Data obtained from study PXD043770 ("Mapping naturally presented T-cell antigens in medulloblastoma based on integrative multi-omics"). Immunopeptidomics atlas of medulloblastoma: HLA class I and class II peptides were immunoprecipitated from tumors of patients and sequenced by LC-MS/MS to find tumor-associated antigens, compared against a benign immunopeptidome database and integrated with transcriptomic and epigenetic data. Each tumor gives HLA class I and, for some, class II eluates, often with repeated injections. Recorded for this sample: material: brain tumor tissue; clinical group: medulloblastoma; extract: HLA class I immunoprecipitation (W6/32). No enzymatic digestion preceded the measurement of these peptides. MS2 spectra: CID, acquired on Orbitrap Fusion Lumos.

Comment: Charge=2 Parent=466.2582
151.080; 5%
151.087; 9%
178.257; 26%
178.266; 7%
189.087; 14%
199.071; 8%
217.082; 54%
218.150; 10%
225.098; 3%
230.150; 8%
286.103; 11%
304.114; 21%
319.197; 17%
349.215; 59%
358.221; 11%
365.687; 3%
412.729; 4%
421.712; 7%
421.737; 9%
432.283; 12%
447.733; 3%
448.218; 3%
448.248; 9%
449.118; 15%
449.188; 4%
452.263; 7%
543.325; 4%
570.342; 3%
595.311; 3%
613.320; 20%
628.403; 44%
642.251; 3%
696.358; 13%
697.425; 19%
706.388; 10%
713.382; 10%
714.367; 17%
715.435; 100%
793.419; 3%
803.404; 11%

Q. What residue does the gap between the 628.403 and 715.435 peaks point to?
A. The distance between the peaks is 87.032, which fits the residue mass of serine (S), 87.032.

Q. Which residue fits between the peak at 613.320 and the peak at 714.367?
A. Observed difference: 101.047. Matching residue: threonine (T). Residue mass: 101.048.

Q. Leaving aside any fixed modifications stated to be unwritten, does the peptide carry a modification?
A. No modification to report.

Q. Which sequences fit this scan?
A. SESPVITKA (confidence 99%)

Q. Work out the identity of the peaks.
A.
- 189.087: a2
- 199.071: b2-18
- 217.082: b2
- 218.150: y2
- 230.150: internal-TK
- 286.103: b3-18
- 304.114: b3
- 319.197: y3
- 349.215: y7-18^2
- 358.221: y7^2
- 412.729: b8-18^2
- 421.737: b8^2
- 432.283: y4
- 595.311: b6-18
- 613.320: b6
- 628.403: y6
- 696.358: b7-18
- 697.425: y7-18
- 714.367: b7
- 715.435: y7

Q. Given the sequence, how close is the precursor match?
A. Error in ppm: -0.4 (calculated m/z 466.2584).

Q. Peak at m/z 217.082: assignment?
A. m/z 217.082 is assigned as b2, that is, the first 2 residues (SE), charge 1+.

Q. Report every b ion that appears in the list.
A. b2, b3, b6, b7 and b8.

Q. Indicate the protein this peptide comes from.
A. Nucleosome-remodeling factor subunit BPTF (BPTF, Q12830), residues 1229 to 1237.